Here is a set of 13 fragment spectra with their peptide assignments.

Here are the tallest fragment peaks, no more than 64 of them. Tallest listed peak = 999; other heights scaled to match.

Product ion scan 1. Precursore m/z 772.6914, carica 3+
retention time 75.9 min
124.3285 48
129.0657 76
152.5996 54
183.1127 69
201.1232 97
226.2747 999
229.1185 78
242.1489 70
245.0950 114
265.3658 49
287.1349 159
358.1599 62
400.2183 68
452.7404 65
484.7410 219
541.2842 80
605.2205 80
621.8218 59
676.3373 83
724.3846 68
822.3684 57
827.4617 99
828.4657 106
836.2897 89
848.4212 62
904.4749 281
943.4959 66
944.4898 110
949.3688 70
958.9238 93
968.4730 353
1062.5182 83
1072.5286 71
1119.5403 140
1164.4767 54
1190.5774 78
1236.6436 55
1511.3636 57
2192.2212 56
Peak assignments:
b3: 287.1349
b4: 400.2183
y8-CH4SO^2: 452.7404
y8^2: 484.7410
y9^2: 541.2842
internal-PM(ox)GSTD: 605.2205
y6: 724.3846
y8-CH4SO: 904.4749
y17^2: 958.9238
y8: 968.4730
Rank 1: ASQIPM(ox)GSTDC(cam)ALPM(ox)IYATEK 90%

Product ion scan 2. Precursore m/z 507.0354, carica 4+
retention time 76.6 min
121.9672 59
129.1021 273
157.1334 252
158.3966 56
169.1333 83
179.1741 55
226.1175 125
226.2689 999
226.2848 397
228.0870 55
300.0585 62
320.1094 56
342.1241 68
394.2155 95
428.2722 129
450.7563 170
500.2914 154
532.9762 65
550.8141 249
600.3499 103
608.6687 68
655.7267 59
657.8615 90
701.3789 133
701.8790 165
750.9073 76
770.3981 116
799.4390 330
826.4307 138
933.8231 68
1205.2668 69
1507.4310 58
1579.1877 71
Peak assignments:
a2: 157.1334
y6^2: 394.2155
y3: 428.2722
y7^2: 450.7563
y8^2: 500.2914
y9^2: 550.8141
y10^2: 600.3499
y11^2: 657.8615
y12^2: 701.3789
y12^2+i: 701.8790
y13^2: 750.9073
y6-NH3: 770.3981
b8: 826.4307
Rank 1: ALDKPVSDVTVLMLDRPR 99%

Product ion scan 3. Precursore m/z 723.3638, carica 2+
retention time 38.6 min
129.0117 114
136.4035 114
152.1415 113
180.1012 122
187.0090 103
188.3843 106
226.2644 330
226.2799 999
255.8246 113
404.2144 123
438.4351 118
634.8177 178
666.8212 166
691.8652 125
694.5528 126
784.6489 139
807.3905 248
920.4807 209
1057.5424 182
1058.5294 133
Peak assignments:
y4: 404.2144
y12-CH4SO^2: 634.8177
y12^2: 666.8212
y8: 807.3905
y9: 920.4807
y10: 1057.5424
Rank 1: IM(ox)QHLNAAFEGAK 90%

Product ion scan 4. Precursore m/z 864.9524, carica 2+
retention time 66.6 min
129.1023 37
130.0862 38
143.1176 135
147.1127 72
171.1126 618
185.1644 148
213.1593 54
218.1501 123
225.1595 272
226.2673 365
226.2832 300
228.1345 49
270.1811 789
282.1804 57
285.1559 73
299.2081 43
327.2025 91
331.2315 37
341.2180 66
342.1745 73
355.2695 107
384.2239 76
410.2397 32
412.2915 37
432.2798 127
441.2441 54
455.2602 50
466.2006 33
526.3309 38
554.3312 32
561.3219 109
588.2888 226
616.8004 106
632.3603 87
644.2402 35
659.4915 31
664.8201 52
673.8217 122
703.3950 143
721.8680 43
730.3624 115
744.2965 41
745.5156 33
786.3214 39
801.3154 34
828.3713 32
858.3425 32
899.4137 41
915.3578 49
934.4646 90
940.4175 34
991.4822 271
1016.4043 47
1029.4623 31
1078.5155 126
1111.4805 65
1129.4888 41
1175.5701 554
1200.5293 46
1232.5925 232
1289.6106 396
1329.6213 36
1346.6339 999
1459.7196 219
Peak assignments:
y1-H2O: 129.1023
y1-NH3: 130.0862
a2: 143.1176
y1: 147.1127
b2: 171.1126
internal-VI-CO: 185.1644
internal-VI: 213.1593
y2: 218.1501
internal-IGG: 228.1345
b3: 270.1811
internal-IGGG: 285.1559
internal-VIGG: 327.2025
y3: 331.2315
internal-AVIG: 341.2180
y4: 432.2798
a7: 526.3309
b7: 554.3312
y5: 561.3219
y12^2: 588.2888
y13^2: 616.8004
y6: 632.3603
y15-H2O^2: 664.8201
y15^2: 673.8217
y7: 703.3950
y16^2: 730.3624
y9: 934.4646
y10: 991.4822
y11: 1078.5155
y12: 1175.5701
y13: 1232.5925
y14: 1289.6106
y15: 1346.6339
y16: 1459.7196
Rank 1: VAVIGGGPSGAC(cam)AAETLAK 99%

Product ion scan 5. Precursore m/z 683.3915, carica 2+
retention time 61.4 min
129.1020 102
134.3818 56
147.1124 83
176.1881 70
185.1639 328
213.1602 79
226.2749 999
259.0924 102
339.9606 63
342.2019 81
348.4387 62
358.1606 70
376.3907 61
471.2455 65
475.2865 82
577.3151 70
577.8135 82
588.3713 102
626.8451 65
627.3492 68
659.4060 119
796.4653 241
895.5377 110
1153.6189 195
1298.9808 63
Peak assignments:
y1-H2O: 129.1020
y1: 147.1124
a2: 185.1639
b2: 213.1602
internal-EE: 259.0924
b3: 342.2019
internal-VEE: 358.1606
b4: 471.2455
y5: 475.2865
y11^2: 577.3151
y11^2+i: 577.8135
y6: 588.3713
y12^2: 626.8451
y12^2+i: 627.3492
y7: 659.4060
y8: 796.4653
y9: 895.5377
y11: 1153.6189
Rank 1: LVEEVHALSAGLK 99%

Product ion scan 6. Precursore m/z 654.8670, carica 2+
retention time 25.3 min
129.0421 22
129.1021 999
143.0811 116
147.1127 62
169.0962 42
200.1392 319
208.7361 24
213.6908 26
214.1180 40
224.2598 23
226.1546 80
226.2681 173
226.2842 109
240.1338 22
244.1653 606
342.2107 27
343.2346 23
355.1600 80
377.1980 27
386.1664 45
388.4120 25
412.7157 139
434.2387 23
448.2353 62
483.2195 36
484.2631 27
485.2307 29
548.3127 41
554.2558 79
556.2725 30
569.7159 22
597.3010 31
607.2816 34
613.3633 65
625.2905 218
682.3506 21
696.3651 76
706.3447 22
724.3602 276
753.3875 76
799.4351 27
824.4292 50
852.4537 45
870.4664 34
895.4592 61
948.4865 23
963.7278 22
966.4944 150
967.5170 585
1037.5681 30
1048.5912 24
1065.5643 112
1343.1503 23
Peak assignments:
y1-H2O: 129.1021
b2: 143.0811
y1: 147.1127
internal-PA: 169.0962
internal-AK: 200.1392
b3: 214.1180
y2-H2O: 226.1546
internal-PAA: 240.1338
y2: 244.1653
b4: 342.2107
y3: 343.2346
internal-PAAD: 355.1600
b9^2: 377.1980
b10^2: 412.7157
b11^2: 448.2353
internal-PAADGA: 483.2195
y11^2: 484.2631
y12^2: 548.3127
y7: 613.3633
b8: 696.3651
b9: 753.3875
y9: 799.4351
b10: 824.4292
y10-H2O: 852.4537
y10: 870.4664
b11: 895.4592
b12-H2O: 948.4865
b12: 966.4944
y11: 967.5170
a13: 1037.5681
b13: 1065.5643
Rank 1: AAAKPAADGAAAVPK 99%

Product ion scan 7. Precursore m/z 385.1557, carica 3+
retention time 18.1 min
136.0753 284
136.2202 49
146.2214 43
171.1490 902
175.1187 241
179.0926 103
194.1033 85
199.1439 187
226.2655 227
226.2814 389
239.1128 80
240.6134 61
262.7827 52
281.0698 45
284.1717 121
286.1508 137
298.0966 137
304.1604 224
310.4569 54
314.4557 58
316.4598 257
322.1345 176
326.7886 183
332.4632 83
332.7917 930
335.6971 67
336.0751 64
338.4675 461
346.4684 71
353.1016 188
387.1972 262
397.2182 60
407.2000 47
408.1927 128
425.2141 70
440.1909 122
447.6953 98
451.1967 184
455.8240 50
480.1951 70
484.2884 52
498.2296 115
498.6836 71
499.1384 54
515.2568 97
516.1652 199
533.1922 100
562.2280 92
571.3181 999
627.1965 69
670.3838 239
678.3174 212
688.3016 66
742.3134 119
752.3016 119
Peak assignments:
Y immonium: 136.0753
y1: 175.1187
y2-H2O: 286.1508
y2: 304.1604
y3-CH4SO: 387.1972
y6-CH4SO^2: 408.1927
y6^2: 440.1909
y3: 451.1967
y4-CH4SO: 515.2568
y4-NH3: 562.2280
y5-CH4SO: 678.3174
y5: 742.3134
Rank 1: NC(cam)HYQM(ox)ER 90%

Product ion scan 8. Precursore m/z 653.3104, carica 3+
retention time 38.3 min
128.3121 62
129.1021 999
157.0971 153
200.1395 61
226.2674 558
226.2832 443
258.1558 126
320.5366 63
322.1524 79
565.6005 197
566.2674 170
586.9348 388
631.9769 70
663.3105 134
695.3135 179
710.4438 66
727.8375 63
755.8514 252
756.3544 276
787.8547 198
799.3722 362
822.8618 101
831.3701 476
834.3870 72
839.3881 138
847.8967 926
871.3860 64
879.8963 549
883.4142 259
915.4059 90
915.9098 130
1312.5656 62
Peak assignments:
b2: 200.1395
y2-CH4SO: 258.1558
y2: 322.1524
y15^3: 586.9348
p-CH4SO^3: 631.9769
y11-CH4SO^2: 663.3105
y11^2: 695.3135
y13-CH4SO^2: 755.8514
y13-CH4SO^2+i: 756.3544
y13^2: 787.8547
y14-CH4SO^2: 799.3722
y14-NH3^2: 822.8618
y14^2: 831.3701
y15-CH4SO^2: 847.8967
y15-NH3^2: 871.3860
y15^2: 879.8963
Rank 1: KAPSGQGTNTFDRFEM(ox)R 90%

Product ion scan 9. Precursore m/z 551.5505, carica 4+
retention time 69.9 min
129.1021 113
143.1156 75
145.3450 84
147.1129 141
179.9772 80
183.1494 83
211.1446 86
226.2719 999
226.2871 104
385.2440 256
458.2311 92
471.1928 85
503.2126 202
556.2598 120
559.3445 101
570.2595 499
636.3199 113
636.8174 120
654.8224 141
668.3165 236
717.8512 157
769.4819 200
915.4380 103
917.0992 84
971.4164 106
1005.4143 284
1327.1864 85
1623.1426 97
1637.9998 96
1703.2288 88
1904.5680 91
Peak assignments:
y1-H2O: 129.1021
y1: 147.1129
y7^2: 385.2440
y5: 559.3445
b10^2: 570.2595
b12^2: 668.3165
b13^2: 717.8512
y7: 769.4819
b8: 971.4164
Rank 1: VVGM(ox)HFM(ox)HPAPVVPLVELAK 90%

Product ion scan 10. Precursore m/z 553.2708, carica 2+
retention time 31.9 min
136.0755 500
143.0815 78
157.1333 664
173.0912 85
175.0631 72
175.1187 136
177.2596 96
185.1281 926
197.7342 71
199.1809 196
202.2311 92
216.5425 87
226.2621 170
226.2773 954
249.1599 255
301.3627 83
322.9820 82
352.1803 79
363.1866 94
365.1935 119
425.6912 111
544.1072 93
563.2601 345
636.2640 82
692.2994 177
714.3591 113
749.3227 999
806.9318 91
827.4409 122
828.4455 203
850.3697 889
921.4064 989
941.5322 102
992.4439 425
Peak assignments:
internal-AA: 143.0815
a2: 157.1333
internal-AT: 173.0912
y1: 175.1187
b2: 185.1281
y7^2: 425.6912
y4: 563.2601
y5: 692.2994
y6: 749.3227
y7: 850.3697
y8: 921.4064
y9: 992.4439
Rank 1: LAATGEMQER 99%

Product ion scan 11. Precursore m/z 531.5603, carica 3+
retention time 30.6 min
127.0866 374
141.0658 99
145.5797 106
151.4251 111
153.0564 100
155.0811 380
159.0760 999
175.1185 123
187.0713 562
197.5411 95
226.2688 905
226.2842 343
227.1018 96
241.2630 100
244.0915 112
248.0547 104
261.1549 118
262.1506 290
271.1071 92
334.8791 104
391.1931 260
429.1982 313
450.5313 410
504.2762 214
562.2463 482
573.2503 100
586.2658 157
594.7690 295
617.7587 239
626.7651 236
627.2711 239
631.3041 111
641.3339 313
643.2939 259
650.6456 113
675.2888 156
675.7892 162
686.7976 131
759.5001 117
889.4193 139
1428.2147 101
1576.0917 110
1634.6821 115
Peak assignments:
internal-GP-CO: 127.0866
internal-GP: 155.0811
a2: 159.0760
y1: 175.1185
b2: 187.0713
internal-PE: 227.1018
b3: 244.0915
y2: 262.1506
y3: 391.1931
y11^3: 450.5313
y4: 504.2762
y9^2: 562.2463
y10-CH4SO^2: 594.7690
y10-H2O^2: 617.7587
y10^2: 626.7651
y10^2+i: 627.2711
y5: 641.3339
y11-CH4SO^2: 643.2939
y11^2: 675.2888
y11^2+i: 675.7892
y7: 889.4193
Rank 1: DAGPESM(ox)TM(ox)HLESR 99%

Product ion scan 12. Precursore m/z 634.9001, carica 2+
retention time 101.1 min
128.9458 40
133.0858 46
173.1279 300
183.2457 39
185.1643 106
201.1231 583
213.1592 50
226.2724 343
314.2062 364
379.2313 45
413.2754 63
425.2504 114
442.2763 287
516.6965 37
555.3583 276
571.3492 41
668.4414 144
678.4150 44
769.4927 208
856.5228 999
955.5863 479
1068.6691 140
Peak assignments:
a2: 173.1279
internal-LV-CO: 185.1643
b2: 201.1231
internal-LV: 213.1592
b3: 314.2062
b4: 413.2754
y4-NH3: 425.2504
y4: 442.2763
y5: 555.3583
y6: 668.4414
y7: 769.4927
y8: 856.5228
y9: 955.5863
y10: 1068.6691
Rank 1: SLLVSTLLPLGR 99%

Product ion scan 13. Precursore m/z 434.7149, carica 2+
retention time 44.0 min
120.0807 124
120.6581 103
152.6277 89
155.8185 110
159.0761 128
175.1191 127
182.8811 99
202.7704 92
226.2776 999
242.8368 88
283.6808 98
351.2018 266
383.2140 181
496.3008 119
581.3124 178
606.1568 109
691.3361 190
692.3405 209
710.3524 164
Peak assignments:
F immonium: 120.0807
b2: 159.0761
y3: 351.2018
y5: 581.3124
y6-H2O: 692.3405
y6: 710.3524
Rank 1: ASEMVFGK 90%

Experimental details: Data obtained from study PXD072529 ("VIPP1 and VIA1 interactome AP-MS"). Species in the dataset: Synechocystis sp. PCC 6803 and Chlamydomonas reinhardtii. The study identifies interaction partners of the chloroplast protein VIA1 and the thylakoid remodelling factor VIPP1, using FLAG and anti-VIPP1 co-immunoprecipitation with mass spectrometry in Chlamydomonas reinhardtii under standard and high light, in wild type and via1 backgrounds, with bead-only or untagged controls. A FLAG IP of a tagged VIA1 ortholog in Synechocystis sp. PCC 6803 tests conservation. Digitonin lysis, anti-VIPP1 (Protein A Dynabeads) or anti-FLAG M2 immunoprecipitation, SDS-PAGE, in-gel reduction, alkylation and trypsin digestion; nano-LC C18 with Orbitrap Exploris 480 FAIMS DDA or Orbitrap Astral DIA. Digested with trypsin. MS/MS fragmentation: HCD.